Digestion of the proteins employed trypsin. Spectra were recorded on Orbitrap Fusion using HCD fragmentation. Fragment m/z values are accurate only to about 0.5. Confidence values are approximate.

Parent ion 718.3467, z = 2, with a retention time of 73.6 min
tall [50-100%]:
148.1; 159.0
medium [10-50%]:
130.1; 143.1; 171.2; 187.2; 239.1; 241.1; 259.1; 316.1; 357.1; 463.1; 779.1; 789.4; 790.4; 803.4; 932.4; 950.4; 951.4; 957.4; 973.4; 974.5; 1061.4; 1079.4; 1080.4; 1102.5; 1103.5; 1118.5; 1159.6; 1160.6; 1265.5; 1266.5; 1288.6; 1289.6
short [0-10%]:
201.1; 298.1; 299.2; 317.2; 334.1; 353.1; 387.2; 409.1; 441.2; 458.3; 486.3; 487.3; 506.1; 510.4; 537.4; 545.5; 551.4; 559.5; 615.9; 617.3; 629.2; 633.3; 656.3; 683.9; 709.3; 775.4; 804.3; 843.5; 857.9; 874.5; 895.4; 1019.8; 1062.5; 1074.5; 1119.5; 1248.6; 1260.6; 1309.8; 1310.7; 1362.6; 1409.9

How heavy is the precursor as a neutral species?
That works out to 1434.679 Da: (m/z − 1.00728) × 2.

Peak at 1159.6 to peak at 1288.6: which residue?
The gap equals 129.0 and corresponds to glutamate (E), which has a residue mass of 129.0.

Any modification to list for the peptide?
No modification to report.

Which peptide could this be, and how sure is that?
GLWEFRLAEGEE
ID confidence: 0.99

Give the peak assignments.
143.1 a2
148.1 y1
159.0 W immonium
171.2 b2
259.1 y2-H2O
316.1 y3-H2O
334.1 y3
357.1 b3
458.3 a4
463.1 y4
486.3 b4
487.3 b4 isotope
629.2 y6-H2O
633.3 b5
709.3 parent-H2O++
789.4 b6
790.4 b6 isotope
803.4 y7
804.3 y7 isotope
874.5 a7
932.4 y8-H2O
950.4 y8
951.4 y8 isotope
973.4 b8
974.5 b8 isotope
1061.4 y9-H2O
1074.5 a9
1079.4 y9
1080.4 y9 isotope
1102.5 b9
1103.5 b9 isotope
1159.6 b10
1160.6 b10 isotope
1248.6 y10-NH3
1260.6 a11
1265.5 y10
1266.5 y10 isotope
1288.6 b11
1289.6 b11 isotope

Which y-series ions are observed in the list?
y1, y3, y4, y7, y8, y9 and y10.